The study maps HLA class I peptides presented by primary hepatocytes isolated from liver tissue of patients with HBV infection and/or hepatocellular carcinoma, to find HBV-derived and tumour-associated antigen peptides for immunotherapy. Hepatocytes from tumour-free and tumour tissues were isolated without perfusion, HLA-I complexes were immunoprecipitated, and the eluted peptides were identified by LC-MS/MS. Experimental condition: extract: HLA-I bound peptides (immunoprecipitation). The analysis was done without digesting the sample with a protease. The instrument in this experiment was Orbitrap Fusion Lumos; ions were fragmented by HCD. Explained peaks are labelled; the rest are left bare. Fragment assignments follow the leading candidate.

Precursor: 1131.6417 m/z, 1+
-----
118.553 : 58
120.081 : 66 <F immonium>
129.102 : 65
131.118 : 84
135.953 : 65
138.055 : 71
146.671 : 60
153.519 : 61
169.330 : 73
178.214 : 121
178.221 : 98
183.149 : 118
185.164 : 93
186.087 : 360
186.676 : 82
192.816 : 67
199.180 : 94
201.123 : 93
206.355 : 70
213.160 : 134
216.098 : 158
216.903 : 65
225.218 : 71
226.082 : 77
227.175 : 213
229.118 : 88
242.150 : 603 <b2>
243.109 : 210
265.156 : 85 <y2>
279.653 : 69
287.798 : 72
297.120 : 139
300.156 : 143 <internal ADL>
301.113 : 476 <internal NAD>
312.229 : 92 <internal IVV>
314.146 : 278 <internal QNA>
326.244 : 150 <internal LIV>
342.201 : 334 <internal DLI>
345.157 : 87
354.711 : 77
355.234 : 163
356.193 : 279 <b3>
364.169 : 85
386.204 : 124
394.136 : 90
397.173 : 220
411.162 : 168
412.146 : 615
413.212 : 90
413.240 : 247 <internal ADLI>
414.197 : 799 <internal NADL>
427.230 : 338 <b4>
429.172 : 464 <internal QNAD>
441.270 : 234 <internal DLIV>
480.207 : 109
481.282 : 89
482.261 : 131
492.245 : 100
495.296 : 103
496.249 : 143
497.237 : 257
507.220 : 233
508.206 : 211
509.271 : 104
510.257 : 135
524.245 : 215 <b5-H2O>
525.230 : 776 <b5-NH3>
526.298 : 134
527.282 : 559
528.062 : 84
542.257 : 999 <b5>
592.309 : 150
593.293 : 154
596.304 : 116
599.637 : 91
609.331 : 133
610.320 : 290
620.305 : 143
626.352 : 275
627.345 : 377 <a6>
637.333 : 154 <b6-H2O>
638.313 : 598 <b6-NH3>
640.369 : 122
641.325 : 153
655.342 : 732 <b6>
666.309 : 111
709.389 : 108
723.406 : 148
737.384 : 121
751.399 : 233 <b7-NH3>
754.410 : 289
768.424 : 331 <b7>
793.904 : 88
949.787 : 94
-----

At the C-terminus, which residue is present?
It is phenylalanine (F).

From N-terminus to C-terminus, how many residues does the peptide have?
10 residues long.

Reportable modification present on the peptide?
No modifications to list.

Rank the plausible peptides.
* IQNADLIVVF (99%)

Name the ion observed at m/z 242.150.
Ion: b2. m/z: 242.150. Corresponds to the first 2 residues (IQ), charge 1+.

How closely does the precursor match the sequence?
Calculated m/z 1131.6408 implies an error of +0.8 ppm.